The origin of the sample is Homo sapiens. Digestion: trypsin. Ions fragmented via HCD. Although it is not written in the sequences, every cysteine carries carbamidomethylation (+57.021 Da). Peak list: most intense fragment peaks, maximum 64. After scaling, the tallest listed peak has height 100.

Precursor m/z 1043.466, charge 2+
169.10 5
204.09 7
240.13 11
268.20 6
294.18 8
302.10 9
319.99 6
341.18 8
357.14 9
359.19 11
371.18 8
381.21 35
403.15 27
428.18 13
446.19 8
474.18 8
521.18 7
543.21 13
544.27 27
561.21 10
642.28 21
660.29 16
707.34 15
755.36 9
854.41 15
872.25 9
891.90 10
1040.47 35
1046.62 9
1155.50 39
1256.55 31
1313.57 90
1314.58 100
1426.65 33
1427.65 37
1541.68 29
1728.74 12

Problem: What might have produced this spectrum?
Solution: VSATDADIGTN[Deamidated]GEFYYSFK - 99%

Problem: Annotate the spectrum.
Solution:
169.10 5 b2-H2O
204.09 7 ?
240.13 11 b3-H2O
268.20 6 ?
294.18 8 y2
302.10 9 internal DAD
319.99 6 ?
341.18 8 b4-H2O
357.14 9 ?
359.19 11 b4
371.18 8 ?
381.21 35 y3
403.15 27 internal TDAD
428.18 13 ?
446.19 8 ?
474.18 8 ?
521.18 7 ?
543.21 13 ?
544.27 27 y4
561.21 10 ?
642.28 21 b7-H2O
660.29 16 b7
707.34 15 y5
755.36 9 b8-H2O
854.41 15 y6
872.25 9 ?
891.90 10 ?
1040.47 35 y8
1046.62 9 ?
1155.50 39 y9
1256.55 31 y10
1313.57 90 y11
1314.58 100 y11 M+1
1426.65 33 y12
1427.65 37 y12 M+1
1541.68 29 y13
1728.74 12 ?

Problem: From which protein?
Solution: Protocadherin Fat 1 (FAT1, Q14517), residues 171 to 189.